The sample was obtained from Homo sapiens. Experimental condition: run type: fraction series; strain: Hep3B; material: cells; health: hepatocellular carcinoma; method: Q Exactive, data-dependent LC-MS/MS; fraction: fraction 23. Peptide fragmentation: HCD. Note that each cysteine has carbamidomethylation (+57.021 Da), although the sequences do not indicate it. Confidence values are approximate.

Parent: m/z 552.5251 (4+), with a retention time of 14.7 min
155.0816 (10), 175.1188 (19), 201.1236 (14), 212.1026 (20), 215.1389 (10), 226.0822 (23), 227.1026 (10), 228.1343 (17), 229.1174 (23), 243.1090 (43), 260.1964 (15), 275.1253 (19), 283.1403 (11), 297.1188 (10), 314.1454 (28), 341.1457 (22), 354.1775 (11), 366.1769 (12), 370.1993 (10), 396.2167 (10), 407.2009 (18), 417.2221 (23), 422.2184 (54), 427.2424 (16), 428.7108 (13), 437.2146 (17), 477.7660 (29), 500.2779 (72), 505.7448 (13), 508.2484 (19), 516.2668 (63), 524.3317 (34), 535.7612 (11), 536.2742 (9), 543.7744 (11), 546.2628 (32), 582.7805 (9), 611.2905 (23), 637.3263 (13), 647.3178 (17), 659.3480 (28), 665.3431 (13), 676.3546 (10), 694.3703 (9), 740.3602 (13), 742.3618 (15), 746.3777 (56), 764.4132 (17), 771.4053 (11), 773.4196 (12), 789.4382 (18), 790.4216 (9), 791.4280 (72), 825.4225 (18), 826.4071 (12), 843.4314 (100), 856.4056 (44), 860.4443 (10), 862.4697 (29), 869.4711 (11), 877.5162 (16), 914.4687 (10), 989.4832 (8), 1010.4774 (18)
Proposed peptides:
- HHLQPENPGPGGAAPSLEQNR selected as M+1 (confidence 90%)
Modified residues: none; Elemental formula: C93H144N32O31; Monoisotopic mass: 2205.0675 Da; Explained intensity: 54%; Bond coverage: 14 of 20; Organism: Homo sapiens; Order not fixed by the main ion series: L3-Q4, P5-E6, P8-G9, P10-G11, Q19-N20
Fragment ions: 175.1188 -> y1 | 417.2221 -> y3 | 546.2628 -> y4 | 659.3480 -> y5 | 746.3777 -> y6 | 843.4314 -> y7 | 422.2184 -> y7 2+ | 914.4687 -> y8 | 275.1253 -> b2 | 516.2668 -> b4 | 742.3618 -> b6 | 856.4056 -> b7 | 428.7108 -> b7 2+ | 1010.4774 -> b9 | 505.7448 -> b9 2+ | 582.7805 -> b11 2+ | 611.2905 -> b12 2+ | 825.4225 -> y7-H2O | 826.4071 -> y7-NH3 | 370.1993 -> b3-H2O | 155.0816 -> int. PG | 201.1236 -> int. SL | 212.1026 -> int. NP | 227.1026 -> int. PE | 243.1090 -> int. QN | 283.1403 -> int. PGGA | 341.1457 -> int. PEN | 354.1775 -> int. PGGAA | 366.1769 -> int. NPGP | 437.2146 -> int. PGPGGA